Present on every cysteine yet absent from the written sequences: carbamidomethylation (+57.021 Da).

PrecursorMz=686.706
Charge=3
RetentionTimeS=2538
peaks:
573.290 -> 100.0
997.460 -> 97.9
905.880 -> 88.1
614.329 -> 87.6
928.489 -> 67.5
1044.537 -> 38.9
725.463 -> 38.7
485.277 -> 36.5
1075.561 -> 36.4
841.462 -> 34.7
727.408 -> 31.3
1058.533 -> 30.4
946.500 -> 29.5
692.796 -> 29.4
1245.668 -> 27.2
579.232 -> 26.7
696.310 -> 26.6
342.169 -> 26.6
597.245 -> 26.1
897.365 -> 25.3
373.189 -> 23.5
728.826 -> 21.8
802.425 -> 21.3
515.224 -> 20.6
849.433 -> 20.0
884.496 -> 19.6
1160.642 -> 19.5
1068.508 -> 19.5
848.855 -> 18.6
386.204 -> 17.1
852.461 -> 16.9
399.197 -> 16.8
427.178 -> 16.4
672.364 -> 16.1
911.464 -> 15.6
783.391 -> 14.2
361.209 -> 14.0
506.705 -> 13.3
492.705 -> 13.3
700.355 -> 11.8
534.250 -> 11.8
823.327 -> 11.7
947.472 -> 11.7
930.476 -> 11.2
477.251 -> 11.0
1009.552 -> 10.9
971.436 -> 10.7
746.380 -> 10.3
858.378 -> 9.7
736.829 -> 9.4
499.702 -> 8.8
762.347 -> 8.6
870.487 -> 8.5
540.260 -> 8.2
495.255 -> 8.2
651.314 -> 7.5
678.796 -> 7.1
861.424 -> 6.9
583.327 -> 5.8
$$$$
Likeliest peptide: ALSNINSLGLFSNIEVNPR
Estimated confidence: confident, 99%
Backbone bonds with an ion: 9 of 18
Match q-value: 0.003
Neutral mass: 2057.096 Da
Fragment ions:
y5 614.329
y8 928.489
y4 485.277
y9 1075.561
y7 841.462
y6 727.408
y9-NH3 1058.533
y11 1245.668
b4 386.204
b9-H2O 852.461
y8-NH3 911.464
b7 700.355

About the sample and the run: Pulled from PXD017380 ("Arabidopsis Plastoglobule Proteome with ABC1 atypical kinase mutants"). The sample was sourced from Arabidopsis thaliana. The proteins underwent trypsin digestion. MS/MS acquired on Q Exactive.